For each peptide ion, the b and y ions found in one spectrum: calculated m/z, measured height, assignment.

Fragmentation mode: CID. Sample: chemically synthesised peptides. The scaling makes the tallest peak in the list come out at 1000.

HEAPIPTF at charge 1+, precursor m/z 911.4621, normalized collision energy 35
267.109;100 b2+
267.134;100 y2+
338.146;148 b3+
364.187;740 y3+
435.199;17 b4+
477.271;76 y4+
548.283;1000 b5+
574.324;417 y5+
645.336;521 b6+
645.361;521 y6+
746.383;244 b7+
774.403;19 y7+

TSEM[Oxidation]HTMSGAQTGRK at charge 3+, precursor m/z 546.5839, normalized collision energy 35
189.087;42 b2+
231.145;12 y4++
295.174;6 y5++
303.214;6 y2+
318.130;30 b3+
330.693;22 y6++
352.139;8 b6++
359.204;29 y7++
360.235;54 y3+
402.720;60 y8++
461.176;125 b8++
461.283;125 y4+
465.165;21 b4+
468.240;36 y9++
525.205;1000 b10++
587.293;89 y11++
589.234;95 b11++
589.342;95 y5+
602.224;21 b5+
639.758;20 b12++
660.379;40 y6+
660.811;281 y12++
703.272;17 b6+
717.400;56 y7+
725.332;221 y13++
746.319;63 b14++
768.848;145 y14++
804.432;23 y8+
834.312;18 b7+
921.344;13 b8+
935.473;10 y9+
978.366;7 b9+
1036.520;2 y10+
1049.403;20 b10+
1177.461;3 b11+
1278.509;1 b12+
1335.530;1 b13+

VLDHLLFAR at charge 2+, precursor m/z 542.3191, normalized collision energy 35
175.119;63 y1+
213.160;80 b2+
233.126;8 b4++
246.156;72 y2+
310.200;14 y5++
328.187;48 b3+
346.211;13 b6++
378.729;646 y6++
393.224;312 y3+
419.745;26 b7++
436.243;1000 y7++
455.263;29 b8++
465.246;235 b4+
492.785;541 y8++
506.309;842 y4+
578.330;384 b5+
619.393;559 y5+
691.414;203 b6+
756.452;273 y6+
838.482;100 b7+
871.478;656 y7+
909.519;77 b8+
984.562;25 y8+

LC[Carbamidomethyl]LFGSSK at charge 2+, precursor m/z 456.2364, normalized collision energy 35
147.113;2 y1+
234.145;8 y2+
274.122;381 b2+
319.679;1 y6++
321.177;15 y3+
378.198;87 y4+
387.206;110 b3+
399.694;78 y7++
525.267;261 y5+
534.274;23 b4+
591.296;4 b5+
638.351;1000 y6+
678.328;3 b6+
765.360;4 b7+
798.381;126 y7+

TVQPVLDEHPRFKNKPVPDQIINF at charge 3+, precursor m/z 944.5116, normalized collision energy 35
280.129;4 y2+
329.182;19 b3+
393.213;7 y3+
426.235;2 b4+
510.261;1 b9++
525.303;5 b5+
558.788;1 b10++
634.356;20 y5+
638.387;9 b6+
642.851;1 y11++
710.373;4 b12++
749.383;1 y6+
753.414;11 b7+
774.420;9 b13++
780.433;204 y13++
831.442;8 b14++
846.436;84 y7+
858.483;2 y14++
882.457;14 b8+
895.489;41 b15++
907.010;51 y15++
975.539;32 y16++
993.550;65 b17++
1019.516;13 b9+
1040.060;79 y17++
1042.076;1 b18++
1042.557;17 y9+
1097.574;45 y18++
1099.589;74 b19++
1116.568;3 b10+
1154.116;23 y19++
1163.619;7 b20++
1170.652;30 y10+
1203.650;25 y20++
1220.161;55 b21++
1252.176;1000 y21++
1276.703;62 b22++
1284.695;5 y11+
1316.206;101 y22++
1333.724;2 b23++
1365.740;1 y23++
1715.959;1 y14+
1813.012;1 y15+

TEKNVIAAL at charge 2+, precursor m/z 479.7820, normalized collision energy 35
132.102;1 y1+
203.139;213 y2+
231.098;59 b2+
237.121;1 b4++
274.176;122 y3+
286.656;1 b5++
359.193;20 b3+
364.737;46 y7++
378.716;148 b7++
387.260;76 y4+
414.235;1000 b8++
429.258;6 y8++
473.235;5 b4+
486.329;7 y5+
572.304;103 b5+
600.372;13 y6+
685.388;344 b6+
728.466;154 y7+
756.425;394 b7+
827.462;306 b8+
857.509;3 y8+

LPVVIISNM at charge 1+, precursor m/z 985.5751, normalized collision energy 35
310.213;26 b3+
351.133;29 y3+
409.281;475 b4+
464.217;28 y4+
522.365;1000 b5+
577.301;84 y5+
635.449;693 b6+
676.370;91 y6+
722.481;179 b7+
775.438;5 y7+
836.524;371 b8+
872.491;21 y8+

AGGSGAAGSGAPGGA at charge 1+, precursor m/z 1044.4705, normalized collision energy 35
301.151;59 y4+
330.141;4 b5+
372.188;29 y5+
401.178;30 b6+
429.209;1 y6+
472.215;42 b7+
516.241;27 y7+
529.237;37 b8+
573.263;139 y8+
616.269;56 b9+
644.300;124 y9+
673.290;71 b10+
715.337;33 y10+
744.327;1000 b11+
772.358;65 y11+
841.380;27 b12+
859.390;27 y12+
898.401;76 b13+
916.412;108 y13+
955.423;129 b14+
973.433;16 y14+